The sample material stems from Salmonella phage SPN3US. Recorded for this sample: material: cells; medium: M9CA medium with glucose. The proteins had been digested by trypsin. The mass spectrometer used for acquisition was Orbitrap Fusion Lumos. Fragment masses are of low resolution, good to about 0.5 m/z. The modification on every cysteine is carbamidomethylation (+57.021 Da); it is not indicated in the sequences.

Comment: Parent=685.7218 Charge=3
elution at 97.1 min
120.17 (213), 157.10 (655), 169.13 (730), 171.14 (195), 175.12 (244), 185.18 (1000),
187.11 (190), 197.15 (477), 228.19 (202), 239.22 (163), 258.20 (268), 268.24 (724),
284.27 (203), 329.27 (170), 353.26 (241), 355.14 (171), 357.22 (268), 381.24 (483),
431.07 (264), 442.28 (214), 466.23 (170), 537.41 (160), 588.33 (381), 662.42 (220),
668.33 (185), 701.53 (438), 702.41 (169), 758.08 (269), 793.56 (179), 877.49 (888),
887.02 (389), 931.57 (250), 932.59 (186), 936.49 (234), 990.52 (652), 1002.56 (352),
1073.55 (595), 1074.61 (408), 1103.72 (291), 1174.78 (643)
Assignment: LAVGEALTNIAATQ[Deamidated]IGDIKR (confidence 0.85)
Modifications: deamidation on Q14 | Molecular formula: C89H155N25O30 | Monoisotopic mass: 2054.1372 Da | Error: +3.1 ppm | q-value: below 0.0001 | Stretches of unproven order: L1-A2, L7-I10, T13-I15, G16-K19
Identified fragments: a2 or y1-H2O = 157.10, b4++ = 171.14, y1 = 175.12, b2 = 185.18, b3 = 284.27, a5 = 442.28, y8++ = 466.23, y10++ = 537.41, y5 = 588.33, y6 or y13++ = 701.53, y14++ = 758.08, y15++ = 793.56, y8 = 931.57, y8 13C = 932.59, y18++ = 936.49, y9 = 1002.56, y10 = 1073.55, y10 13C = 1074.61